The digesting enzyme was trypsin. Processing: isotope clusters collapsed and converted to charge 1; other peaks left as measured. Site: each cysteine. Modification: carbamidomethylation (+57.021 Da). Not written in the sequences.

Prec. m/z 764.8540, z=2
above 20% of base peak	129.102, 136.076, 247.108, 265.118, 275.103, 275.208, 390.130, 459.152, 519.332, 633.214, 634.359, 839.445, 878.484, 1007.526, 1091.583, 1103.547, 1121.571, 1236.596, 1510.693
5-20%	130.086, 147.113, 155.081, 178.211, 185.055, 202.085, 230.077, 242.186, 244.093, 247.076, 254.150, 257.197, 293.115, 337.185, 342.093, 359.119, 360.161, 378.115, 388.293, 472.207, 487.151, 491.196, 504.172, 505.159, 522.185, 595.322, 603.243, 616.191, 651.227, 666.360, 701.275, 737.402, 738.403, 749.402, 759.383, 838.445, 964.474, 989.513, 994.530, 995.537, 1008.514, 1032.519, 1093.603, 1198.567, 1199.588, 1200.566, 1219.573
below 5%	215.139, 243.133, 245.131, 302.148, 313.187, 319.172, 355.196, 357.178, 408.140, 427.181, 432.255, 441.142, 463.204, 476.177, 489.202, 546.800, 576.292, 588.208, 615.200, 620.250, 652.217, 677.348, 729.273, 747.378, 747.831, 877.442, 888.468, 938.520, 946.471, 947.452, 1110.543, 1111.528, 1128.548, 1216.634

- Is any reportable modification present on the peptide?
  No, nothing to report.

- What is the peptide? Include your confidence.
  EYDNEIMDMLKK - confident

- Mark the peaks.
  265.118 [a2+], 878.484 [y7+], 1236.596 [y10+], 633.214 [b5-H2O+], 1121.571 [y9+], 275.208 [y2+], 136.076 [imm Y], 275.103 [b2-H2O+], 129.102 [y1-H2O+], 519.332 [y4+], 1007.526 [y8+], 634.359 [y5+], 390.130 [b3-H2O+], 230.077 [internal-DN], 147.113 [y1+], 359.119 [internal-DNE], 378.115 [internal-MDM], 1219.573 [y10-NH3+], 388.293 [y3+], 244.093 [internal-NE], 651.227 [b5+], 989.513 [y8-H2O+], 360.161 [internal-IMD], 491.196 [internal-IMDM], 504.172 [b4-H2O+], 242.186 [internal-LK], 293.115 [b2+], 130.086 [y1-NH3+], 247.076 [internal-MD], 522.185 [b4+], 257.197 [y2-H2O+], 202.085 [internal-DN-CO], 472.207 [internal-DNEI], 505.159 [b4-NH3+], 243.133 [internal-EI], 408.140 [b3+], 489.202 [internal-EIMD], 245.131 [internal-IM], 357.178 [internal-NEI], 215.139 [internal-EI-CO]

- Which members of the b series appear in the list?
  b2, b3, b4 and b5.

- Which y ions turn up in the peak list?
  y1, y2, y3, y4, y5, y7, y8, y9 and y10.